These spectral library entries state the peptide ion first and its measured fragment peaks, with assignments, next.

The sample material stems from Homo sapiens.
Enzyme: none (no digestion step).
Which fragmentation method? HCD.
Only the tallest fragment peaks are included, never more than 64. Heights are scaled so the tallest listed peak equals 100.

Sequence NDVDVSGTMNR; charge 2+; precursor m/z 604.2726
110.071 [4]
113.071 [1]
129.102 [4]
136.076 [13]
146.551 [4]
161.302 [1]
175.118 [9] y1+
178.252 [5]
178.272 [5]
184.071 [8]
187.108 [8] internal VS
202.082 [17] a2+
213.050 [4] b2-NH3+
215.102 [7] internal DV
222.873 [3]
230.078 [68] b2+
284.124 [5]
291.172 [3]
298.253 [2]
301.149 [5] a3+
311.137 [5] b3-H2O+
312.119 [6] b3-NH3+
313.188 [3]
316.202 [3]
329.146 [29] b3+
330.134 [4]
366.256 [3]
398.057 [3]
401.209 [3]
405.310 [4]
420.200 [5] y3+
427.145 [8] b4-NH3+
432.222 [3]
444.172 [21] b4+
502.781 [3]
522.249 [3]
543.246 [3] b5+
554.286 [3]
556.740 [8]
563.749 [8]
578.271 [27] y5+
582.298 [5]
585.382 [5]
644.296 [3]
647.304 [4]
665.304 [81] y6+
697.823 [3]
728.480 [3]
764.373 [39] y7+
817.416 [3]
860.562 [3]
861.389 [9] y8-H2O+
879.400 [100] y8+
910.427 [4]
911.423 [11]
978.465 [32] y9+
1075.505 [3]
1094.551 [4]
1103.489 [7]
1171.171 [3]
ID confidence: secure

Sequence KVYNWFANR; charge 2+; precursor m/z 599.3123
120.081 [12] imm(F)
129.102 [77]
136.075 [12] imm(Y)
141.065 [10]
157.950 [5]
159.093 [6] imm(W)
169.061 [6]
175.118 [7] y1+
178.262 [27]
183.149 [9]
186.087 [13]
216.320 [5]
217.134 [22]
228.170 [7] b2+
240.135 [11]
246.181 [11]
247.146 [7]
250.720 [6]
258.144 [6]
278.115 [5]
290.079 [6]
308.630 [6]
344.632 [6]
354.453 [6]
360.596 [5]
391.235 [7] b3+
433.237 [5]
481.223 [5]
507.265 [18] y4+
513.309 [5]
514.317 [8]
523.687 [6]
527.828 [6]
537.315 [6]
537.645 [11]
537.979 [7]
548.339 [7]
581.274 [11]
581.364 [9]
589.874 [8]
590.374 [8]
590.794 [13] parent-NH3++
591.370 [6]
626.317 [6]
634.344 [9]
668.875 [8]
683.018 [6]
683.398 [21]
693.351 [27] y5+
693.901 [6]
736.443 [7]
756.931 [14]
766.097 [5]
805.433 [8]
805.954 [10]
807.387 [37] y6+
808.402 [9]
970.457 [100] y7+
991.557 [7]
1069.514 [40] y8+
1070.533 [18]
1083.146 [5]
1200.019 [8]
1201.246 [6]
ID confidence: secure